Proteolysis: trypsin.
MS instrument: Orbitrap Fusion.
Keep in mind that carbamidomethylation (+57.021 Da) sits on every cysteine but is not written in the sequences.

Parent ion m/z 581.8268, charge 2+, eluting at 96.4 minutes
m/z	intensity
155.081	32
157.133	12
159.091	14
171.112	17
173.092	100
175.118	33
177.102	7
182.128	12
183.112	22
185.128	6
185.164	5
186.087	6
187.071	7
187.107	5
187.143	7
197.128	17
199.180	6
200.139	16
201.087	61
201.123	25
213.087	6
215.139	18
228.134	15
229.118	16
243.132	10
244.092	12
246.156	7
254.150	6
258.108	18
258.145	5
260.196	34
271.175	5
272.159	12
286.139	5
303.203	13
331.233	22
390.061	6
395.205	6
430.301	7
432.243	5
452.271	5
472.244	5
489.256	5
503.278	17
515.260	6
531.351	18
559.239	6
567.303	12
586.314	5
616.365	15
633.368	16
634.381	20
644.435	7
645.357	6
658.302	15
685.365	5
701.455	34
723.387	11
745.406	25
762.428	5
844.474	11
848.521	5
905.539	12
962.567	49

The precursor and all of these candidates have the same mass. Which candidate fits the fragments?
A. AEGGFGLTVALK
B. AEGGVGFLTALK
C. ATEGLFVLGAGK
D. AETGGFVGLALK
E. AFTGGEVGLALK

Best fit: A
Matching the b and y ions to the spectrum gives 11 for A, 7 for B, 2 for C, 4 for D and 2 for E.

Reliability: 99%
Fragment ions: 173.09 -> a2, 201.09 -> b2, 244.09 -> internal-EGG, 254.15 -> internal-GLT-18, 258.11 -> b3, 260.20 -> y2, 272.16 -> internal-GLT, 331.23 -> y3, 430.30 -> y4, 531.35 -> y5, 644.44 -> y6, 701.46 -> y7, 848.52 -> y8, 905.54 -> y9, 962.57 -> y10